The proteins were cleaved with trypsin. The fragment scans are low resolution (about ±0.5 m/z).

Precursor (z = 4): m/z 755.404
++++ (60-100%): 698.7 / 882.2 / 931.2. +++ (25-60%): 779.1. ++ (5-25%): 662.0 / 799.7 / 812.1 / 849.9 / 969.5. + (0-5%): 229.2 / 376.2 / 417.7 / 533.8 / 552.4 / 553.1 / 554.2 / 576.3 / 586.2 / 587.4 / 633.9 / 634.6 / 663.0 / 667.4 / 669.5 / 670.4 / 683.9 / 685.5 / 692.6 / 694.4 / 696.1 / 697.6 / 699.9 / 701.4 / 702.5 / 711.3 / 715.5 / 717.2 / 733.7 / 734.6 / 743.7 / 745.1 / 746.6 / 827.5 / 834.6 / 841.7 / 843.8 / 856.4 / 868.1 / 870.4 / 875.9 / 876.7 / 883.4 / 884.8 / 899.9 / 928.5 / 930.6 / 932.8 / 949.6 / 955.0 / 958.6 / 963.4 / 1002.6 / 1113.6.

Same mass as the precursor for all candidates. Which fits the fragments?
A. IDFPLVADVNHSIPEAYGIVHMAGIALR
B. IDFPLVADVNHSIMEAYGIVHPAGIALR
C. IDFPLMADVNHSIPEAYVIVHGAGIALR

Chosen: B (IDFPLVADVNHSIMEAYGIVHPAGIALR). In terms of matched b and y ions, the counts are 18 for A, 27 for B and 16 for C.

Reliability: firm, 99%
Fragment matches:
mz,ion
552.4,y11 2+
633.9,y12 2+
667.4,b6-H2O
669.5,y13 2+
685.5,b6
697.6,y7
779.1,y22 3+
799.7,y15 2+
812.1,y23 3+
834.6,y8
849.9,y24 3+ or b24 3+
882.2,y25 3+
931.2,y26 3+
958.6,b17 2+
969.5,y27 3+